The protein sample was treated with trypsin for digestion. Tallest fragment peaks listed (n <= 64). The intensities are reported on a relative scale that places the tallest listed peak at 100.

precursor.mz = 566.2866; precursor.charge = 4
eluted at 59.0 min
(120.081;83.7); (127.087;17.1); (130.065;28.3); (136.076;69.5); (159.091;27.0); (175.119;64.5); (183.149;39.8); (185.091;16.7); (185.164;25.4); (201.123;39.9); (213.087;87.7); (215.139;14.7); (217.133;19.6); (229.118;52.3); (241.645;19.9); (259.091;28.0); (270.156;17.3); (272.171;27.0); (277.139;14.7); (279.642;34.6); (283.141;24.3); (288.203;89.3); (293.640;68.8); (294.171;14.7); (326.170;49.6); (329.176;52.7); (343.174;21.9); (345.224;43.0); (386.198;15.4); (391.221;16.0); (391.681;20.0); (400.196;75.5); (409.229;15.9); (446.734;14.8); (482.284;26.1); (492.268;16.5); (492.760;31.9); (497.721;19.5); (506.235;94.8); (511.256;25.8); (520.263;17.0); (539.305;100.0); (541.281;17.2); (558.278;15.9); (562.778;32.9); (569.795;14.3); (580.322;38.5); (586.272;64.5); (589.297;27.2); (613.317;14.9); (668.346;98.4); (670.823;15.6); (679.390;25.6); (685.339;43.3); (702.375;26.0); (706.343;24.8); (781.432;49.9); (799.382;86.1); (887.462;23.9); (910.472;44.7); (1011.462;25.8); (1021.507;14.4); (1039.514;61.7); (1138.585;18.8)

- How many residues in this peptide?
  Number of residues: 19.

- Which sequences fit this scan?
  HRYEVNPDLVEEIEGHGLR [secure, 99%]

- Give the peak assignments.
  136.076 = imm Y, 175.119 = y1, 185.091 = PD-CO internal, 213.087 = PD internal, 229.118 = b3++, 241.645 = y4++, 259.091 = EE internal, 270.156 = y5++, 277.139 = b2-NH3, 288.203 = y2, 293.640 = b4++, 294.171 = b2, 326.170 = PDL internal, 343.174 = b5++, 345.224 = y3, 391.221 = y7++, 391.681 = b6-NH3++, 400.196 = b6++, 446.734 = y8-H2O++, 482.284 = y4, 497.721 = b8-NH3++, 506.235 = b8++, 511.256 = y9-H2O++, 520.263 = y9++, 539.305 = y5, 558.278 = a4, 562.778 = b9++, 569.795 = y10++, 586.272 = b4, 668.346 = y6, 685.339 = b5, 781.432 = y7, 799.382 = b6, 910.472 = y8, 1011.462 = b8, 1021.507 = y9-H2O, 1039.514 = y9, 1138.585 = y10

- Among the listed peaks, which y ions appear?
  y1, y2, y3, y4, y5, y6, y7, y8, y9 and y10.